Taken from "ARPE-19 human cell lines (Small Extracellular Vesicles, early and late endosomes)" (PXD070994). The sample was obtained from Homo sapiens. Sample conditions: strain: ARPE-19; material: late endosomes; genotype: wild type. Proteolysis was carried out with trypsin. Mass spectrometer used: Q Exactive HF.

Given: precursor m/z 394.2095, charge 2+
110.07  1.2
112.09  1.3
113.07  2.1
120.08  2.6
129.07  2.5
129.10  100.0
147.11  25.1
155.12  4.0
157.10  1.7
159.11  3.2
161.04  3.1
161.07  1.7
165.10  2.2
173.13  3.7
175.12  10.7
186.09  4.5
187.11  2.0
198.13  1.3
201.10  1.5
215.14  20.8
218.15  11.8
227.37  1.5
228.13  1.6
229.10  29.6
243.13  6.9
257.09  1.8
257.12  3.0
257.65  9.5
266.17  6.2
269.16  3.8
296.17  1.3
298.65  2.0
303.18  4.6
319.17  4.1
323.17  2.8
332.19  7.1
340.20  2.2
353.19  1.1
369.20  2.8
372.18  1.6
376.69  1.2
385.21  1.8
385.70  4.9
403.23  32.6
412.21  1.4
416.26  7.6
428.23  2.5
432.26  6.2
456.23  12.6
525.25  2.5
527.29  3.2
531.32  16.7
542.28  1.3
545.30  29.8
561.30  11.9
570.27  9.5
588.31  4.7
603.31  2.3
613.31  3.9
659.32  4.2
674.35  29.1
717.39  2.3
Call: C[+39.9949]LKANAK
Probability: 0.75
Fragment assignments:
129.10 → y1-H2O
147.11 → y1
218.15 → y2
229.10 → a2
257.09 → b2
257.12 → ANA internal
257.65 → y5-NH3^2
266.17 → y5^2
332.19 → y3
385.70 → parent-NH3^2
403.23 → y4
428.23 → a4
456.23 → b4
531.32 → y5
570.27 → b5